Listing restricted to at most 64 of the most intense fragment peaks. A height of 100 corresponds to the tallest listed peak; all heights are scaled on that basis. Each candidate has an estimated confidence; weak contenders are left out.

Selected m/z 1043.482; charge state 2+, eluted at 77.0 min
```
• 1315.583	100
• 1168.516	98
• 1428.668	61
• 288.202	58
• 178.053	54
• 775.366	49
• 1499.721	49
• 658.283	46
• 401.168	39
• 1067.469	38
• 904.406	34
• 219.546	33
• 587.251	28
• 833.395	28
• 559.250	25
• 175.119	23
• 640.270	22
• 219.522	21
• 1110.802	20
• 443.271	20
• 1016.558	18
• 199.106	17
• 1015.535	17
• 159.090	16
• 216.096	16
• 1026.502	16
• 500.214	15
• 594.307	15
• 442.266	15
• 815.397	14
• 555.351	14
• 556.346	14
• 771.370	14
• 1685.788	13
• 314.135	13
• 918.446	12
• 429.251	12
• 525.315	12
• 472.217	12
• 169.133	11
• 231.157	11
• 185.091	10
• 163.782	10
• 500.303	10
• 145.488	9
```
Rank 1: SPTDWALFTYEGNSNDIR - confident, 99%
Modified residues: none
Cleavages seen: 11 of 17
Source protein: Drebrin-like protein (DBNL, Q9UJU6)
Residues: 24-41
Residues whose order the peaks leave open: S1-P2, T3-D4, G12-D16
Marked peaks:
```
• 1315.583	100 <y11>
• 1168.516	98 <y10>
• 1428.668	61 <y12>
• 288.202	58 <y2>
• 178.053	54 <?>
• 775.366	49 <y7>
• 1499.721	49 <y13>
• 658.283	46 <b6>
• 401.168	39 <b4>
• 1067.469	38 <y9>
• 904.406	34 <y8>
• 219.546	33 <?>
• 587.251	28 <b5>
• 833.395	28 <?>
• 559.250	25 <a5>
• 175.119	23 <y1>
• 640.270	22 <b6-H2O>
• 219.522	21 <?>
• 1110.802	20 <?>
• 443.271	20 <?>
• 1016.558	18 <?>
• 199.106	17 <PT internal>
• 1015.535	17 <?>
• 159.090	16 <imm. W>
• 216.096	16 <?>
• 1026.502	16 <?>
• 500.214	15 <PTDW internal>
• 594.307	15 <?>
• 442.266	15 <?>
• 815.397	14 <?>
• 555.351	14 <?>
• 556.346	14 <?>
• 771.370	14 <b7>
• 1685.788	13 <y14>
• 314.135	13 <PTD internal>
• 918.446	12 <b8>
• 429.251	12 <?>
• 525.315	12 <?>
• 472.217	12 <?>
• 169.133	11 <?>
• 231.157	11 <?>
• 185.091	10 <b2>
• 163.782	10 <?>
• 500.303	10 <?>
• 145.488	9 <?>
```

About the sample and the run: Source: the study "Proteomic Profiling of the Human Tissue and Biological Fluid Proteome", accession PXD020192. Biological source: Homo sapiens. Conditions of this sample: material: frontal cortex; clinical group: normal. Protein cleavage by trypsin. MS/MS on Q Exactive HF, fragmentation by HCD.